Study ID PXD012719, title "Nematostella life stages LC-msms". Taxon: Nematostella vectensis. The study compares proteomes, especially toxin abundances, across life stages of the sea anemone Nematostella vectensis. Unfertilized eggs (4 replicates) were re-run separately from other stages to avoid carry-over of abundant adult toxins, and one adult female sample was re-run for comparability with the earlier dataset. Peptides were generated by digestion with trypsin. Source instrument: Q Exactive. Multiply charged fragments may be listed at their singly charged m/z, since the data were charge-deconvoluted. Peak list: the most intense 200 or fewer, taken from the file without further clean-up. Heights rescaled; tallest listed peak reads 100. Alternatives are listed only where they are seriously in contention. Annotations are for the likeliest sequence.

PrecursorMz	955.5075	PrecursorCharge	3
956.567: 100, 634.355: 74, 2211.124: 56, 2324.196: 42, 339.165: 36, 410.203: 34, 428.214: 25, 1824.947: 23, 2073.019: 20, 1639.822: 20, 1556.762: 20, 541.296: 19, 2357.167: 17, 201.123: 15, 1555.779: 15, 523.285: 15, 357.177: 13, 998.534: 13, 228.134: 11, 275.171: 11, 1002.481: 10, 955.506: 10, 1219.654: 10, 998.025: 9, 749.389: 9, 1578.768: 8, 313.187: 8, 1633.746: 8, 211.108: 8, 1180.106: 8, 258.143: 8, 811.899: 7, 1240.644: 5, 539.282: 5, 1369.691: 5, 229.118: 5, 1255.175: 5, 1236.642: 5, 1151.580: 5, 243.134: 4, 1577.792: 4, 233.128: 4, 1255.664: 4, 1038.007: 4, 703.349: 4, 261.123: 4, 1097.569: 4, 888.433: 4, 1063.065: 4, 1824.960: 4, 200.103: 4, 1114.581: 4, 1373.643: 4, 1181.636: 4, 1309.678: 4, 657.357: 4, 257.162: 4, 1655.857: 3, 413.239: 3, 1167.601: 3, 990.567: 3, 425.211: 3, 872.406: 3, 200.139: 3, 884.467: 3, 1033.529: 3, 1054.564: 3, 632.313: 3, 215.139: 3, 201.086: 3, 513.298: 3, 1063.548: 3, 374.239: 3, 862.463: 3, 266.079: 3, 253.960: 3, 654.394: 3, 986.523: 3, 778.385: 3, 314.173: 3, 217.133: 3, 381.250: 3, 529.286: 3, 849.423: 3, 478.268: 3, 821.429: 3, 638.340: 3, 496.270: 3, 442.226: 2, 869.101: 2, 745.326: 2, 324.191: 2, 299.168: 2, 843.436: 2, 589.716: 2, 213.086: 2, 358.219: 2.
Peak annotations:
ion	m/z
y2 +QK	275.171
y3 +V	374.239
y5 +PY	634.355
y6 +D	749.389
y7 +L	862.463
y8 +K	990.567
y10 +SY	1240.644
y11 +E	1369.691
y12 +W	1555.779
y12(2+)	778.385
y14(2+) +LV	884.467
y15 +G	1824.947
y17(2+) +GI	998.025
y19 +SE	2211.124
y20 +I	2324.196
b2 +EV	229.118
b3 +Q	357.177
b4 +A	428.214
b5 +L	541.296
b11	1097.569
y2-18	257.162
y2-17	258.143
y23-18(2+)	1309.678
b2-18	211.108
b3-18	339.165
b4-18	410.203
b5-18	523.285
a2	201.123
a5	513.298
precursor(3+)	955.506
int. QA	200.103
int. VQ-28	200.139
int. DP	213.086
int. VQ	228.134
int. PY-28	233.128
int. PY	261.123
int. VQA	299.168
int. QAL	313.187
y17(2+) iso1	998.534
Possible sequences: {"EVQALISEGIGLVWESYKLDPYVQK": 0.99}
Modifications: none
Chemical formula: C133H206N30O40
Mass error: -0.0 ppm
Bonds covered: 17 of 24
Protein: Dynein heavy chain, cytoplasmic (NEMVEDRAFT_v1g241316, A7RXA1)
Neutral mass: 2863.501 Da
Order not shown by the fragments: E1-V2, S7-E8, G9-I10, L12-V13, S16-Y17, P21-Y22, Q24-K25